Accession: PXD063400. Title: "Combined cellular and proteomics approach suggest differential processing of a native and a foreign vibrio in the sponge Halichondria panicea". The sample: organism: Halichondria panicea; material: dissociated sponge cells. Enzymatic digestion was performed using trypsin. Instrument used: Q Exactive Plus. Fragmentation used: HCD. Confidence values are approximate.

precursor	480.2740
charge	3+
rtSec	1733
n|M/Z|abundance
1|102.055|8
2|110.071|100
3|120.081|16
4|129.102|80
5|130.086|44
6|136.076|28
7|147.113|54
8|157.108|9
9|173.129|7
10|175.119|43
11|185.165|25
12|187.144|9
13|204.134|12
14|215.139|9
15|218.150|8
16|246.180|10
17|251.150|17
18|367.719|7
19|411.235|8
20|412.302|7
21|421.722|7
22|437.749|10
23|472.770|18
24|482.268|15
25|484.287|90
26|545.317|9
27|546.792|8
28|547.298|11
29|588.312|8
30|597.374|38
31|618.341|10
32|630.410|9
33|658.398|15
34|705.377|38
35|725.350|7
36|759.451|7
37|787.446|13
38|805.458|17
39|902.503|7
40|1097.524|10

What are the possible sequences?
{"RVIDLHSAAETVK": "99%"}

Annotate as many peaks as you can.
102.055,immonium E
110.071,immonium H
120.081,b2-NH3²⁺
129.102,y1-H2O
130.086,y1-NH3
147.113,y1
246.180,y2
251.150,int. LH
367.719,b6²⁺
411.235,b7²⁺
421.722,y8²⁺
437.749,b8-H2O²⁺
482.268,b9²⁺
484.287,b4
546.792,b10²⁺
547.298,b10²⁺ isotope
588.312,b11-H2O²⁺
597.374,b5
618.341,y6
705.377,y7

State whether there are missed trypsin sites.
Yes: after R1 (1 in all).

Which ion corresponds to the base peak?
The ion immonium H accounts for m/z 110.071: the immonium ion of histidine.